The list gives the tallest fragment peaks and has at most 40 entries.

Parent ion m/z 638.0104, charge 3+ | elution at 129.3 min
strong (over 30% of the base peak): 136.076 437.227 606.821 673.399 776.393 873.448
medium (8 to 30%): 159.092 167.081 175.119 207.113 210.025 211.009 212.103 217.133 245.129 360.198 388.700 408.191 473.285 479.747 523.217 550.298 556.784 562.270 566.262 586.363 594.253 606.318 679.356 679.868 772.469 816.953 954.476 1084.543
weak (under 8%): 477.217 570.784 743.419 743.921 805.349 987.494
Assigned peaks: [(175.119, "y1"), (360.198, "y3"), (473.285, "y4"), (586.363, "y5"), (673.399, "y6"), (772.469, "y7"), (743.419, "y12++"), (816.953, "y13++"), (954.476, "b8"), (570.784, "b9++"), (562.270, "b9-NH3++"), (159.092, "imm(W)"), (743.921, "y12++ M+1")]
Proposed sequence: [Gln->pyro-Glu]-QAPFKRENWVSLIQGR (99%)
PTMs: cyclisation to pyroglutamate on the N-terminus
Formula: C87H134N26O23
Backbone bonds with an ion: 9 of 15
Observed mass: 1911.009 Da
Residues the ladder does not order: Q1-P3, K5-N8, Q14-G15
Likely co-fragmented peptide: AYPFYDAPNPPEFVER/3 at m/z 637.97, with y4 550.298, y6 776.393, y7 873.448, y8 987.494, y9 1084.543

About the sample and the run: Organisms in this study: Leishmania tarentolae and Trypanosoma cruzi cruzi. The proteins had been digested by trypsin. Instrument: Q Exactive.